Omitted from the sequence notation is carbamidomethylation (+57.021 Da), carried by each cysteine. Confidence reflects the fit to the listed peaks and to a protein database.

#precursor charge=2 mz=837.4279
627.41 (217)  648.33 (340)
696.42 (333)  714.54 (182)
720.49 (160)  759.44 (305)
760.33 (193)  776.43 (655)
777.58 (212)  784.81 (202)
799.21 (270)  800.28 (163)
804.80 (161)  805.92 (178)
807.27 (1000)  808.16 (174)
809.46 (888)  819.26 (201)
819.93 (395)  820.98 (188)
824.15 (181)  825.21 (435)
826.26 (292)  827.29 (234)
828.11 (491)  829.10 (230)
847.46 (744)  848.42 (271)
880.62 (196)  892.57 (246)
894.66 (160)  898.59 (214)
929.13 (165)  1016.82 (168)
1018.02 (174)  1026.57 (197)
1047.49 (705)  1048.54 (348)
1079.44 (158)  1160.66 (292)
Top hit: VWDILSIAQDQTER - strong, 90%
Chemical formula: C73H116N20O25 | Theoretical neutral mass: 1672.8420 Da | Precursor mass error: -0.5 ppm | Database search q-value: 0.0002 | Protein match: beta-galactosidase (KP509_32G021900, A0A8T2QTG0) | Location: 555-568 | Protein's organism: Ceratopteris richardii | Observed mass: 1672.841 Da | Order not fixed by the main ion series: V1-I4, D10-R14
Fragment matches: b5 627.41; y5 648.33; b6-18 696.42; b6 714.54; y6 776.43; y6 13C 777.58; b7-18 809.46; y7 847.46; y7 13C 848.42; b8-18 880.62; b8 898.59; b9 1026.57; y9 1047.49; y9 13C 1048.54; y10 1160.66

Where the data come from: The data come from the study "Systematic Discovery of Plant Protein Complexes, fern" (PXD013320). The origin of the sample is Ceratopteris richardii. Native protein complexes of fern (Ceratopteris richardii) frond extract were separated by size exclusion chromatography to profile co-fractionating proteins. Runs are consecutive fractions of a single separation, with no treatment comparison. Conditions of this sample: run type: fraction series; material: frond extract; extract: native extract, size exclusion chromatography. Digestion enzyme: trypsin. Spectra were acquired on Orbitrap Fusion. Fragment m/z values are accurate only to about 0.5.